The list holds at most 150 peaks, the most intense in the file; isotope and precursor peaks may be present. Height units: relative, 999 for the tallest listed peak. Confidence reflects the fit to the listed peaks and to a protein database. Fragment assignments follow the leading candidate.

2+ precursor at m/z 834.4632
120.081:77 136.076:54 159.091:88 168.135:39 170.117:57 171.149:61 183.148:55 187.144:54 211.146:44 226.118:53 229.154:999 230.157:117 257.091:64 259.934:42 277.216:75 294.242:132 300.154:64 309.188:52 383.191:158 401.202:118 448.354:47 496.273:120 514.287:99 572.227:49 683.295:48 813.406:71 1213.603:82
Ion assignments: 229.154 (y2 +PL), 300.154 (b3 +DAI), 401.202 (b4 +T), 514.287 (b5 +L), 1213.603 (b11), 383.191 (b4-H2O), 496.273 (b5-H2O), 230.157 (y2 M+1)
Proposed peptide: DAITLLKNDDNILPL
P(correct): 90%
Elemental formula: C74H126N18O25
Monoisotopic mass: 1666.9142 Da
Matched intensity: 60%
Termini: one end was not made by the enzyme
Residues the ladder does not order: D1-I3, L6-N11, P14-L15

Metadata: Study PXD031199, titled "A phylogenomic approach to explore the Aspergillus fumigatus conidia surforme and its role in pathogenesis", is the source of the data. Conditions of this sample: material: conidial surface peptides (trypsin shaving); medium: potato dextrose agar. Enzyme: trypsin. The experiment used Q Exactive HF as its mass spectrometer.